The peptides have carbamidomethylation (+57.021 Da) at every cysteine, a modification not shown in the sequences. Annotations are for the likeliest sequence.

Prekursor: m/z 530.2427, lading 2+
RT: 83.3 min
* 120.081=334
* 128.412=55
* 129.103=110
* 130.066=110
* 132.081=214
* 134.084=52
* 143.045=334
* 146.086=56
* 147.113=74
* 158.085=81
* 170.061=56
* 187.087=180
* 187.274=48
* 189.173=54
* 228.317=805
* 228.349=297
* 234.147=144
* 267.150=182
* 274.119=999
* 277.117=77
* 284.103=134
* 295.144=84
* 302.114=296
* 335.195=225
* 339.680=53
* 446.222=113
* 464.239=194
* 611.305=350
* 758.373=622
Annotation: [(120.08, "F immonium"), (129.10, "y1-H2O"), (147.11, "y1"), (234.15, "y2"), (267.15, "internal FF-CO"), (274.12, "a2"), (277.12, "internal FE"), (284.10, "b2-H2O"), (295.14, "internal FF"), (302.11, "b2"), (335.20, "y3"), (446.22, "y4-H2O"), (464.24, "y4"), (611.31, "y5"), (758.37, "y6")]
Suggested sequence: DWFFETSK
Conf.: 0.99
Mods: none | Theoretical neutral mass: 1058.4709 Da | Precursor error: -0.1 ppm | Intensity explained: 62% | Backbone bonds with an ion: 6 of 7 | Neutral mass: 1058.471 Da

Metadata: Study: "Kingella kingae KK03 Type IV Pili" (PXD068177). The sample was prepared from Kingella kingae PYKK081. Conditions of this sample: strain: KK03; genotype: wild type; material: purified type IV pili; medium: chocolate agar. Proteins were digested with trypsin. What were the spectra measured on? Orbitrap Exploris 480.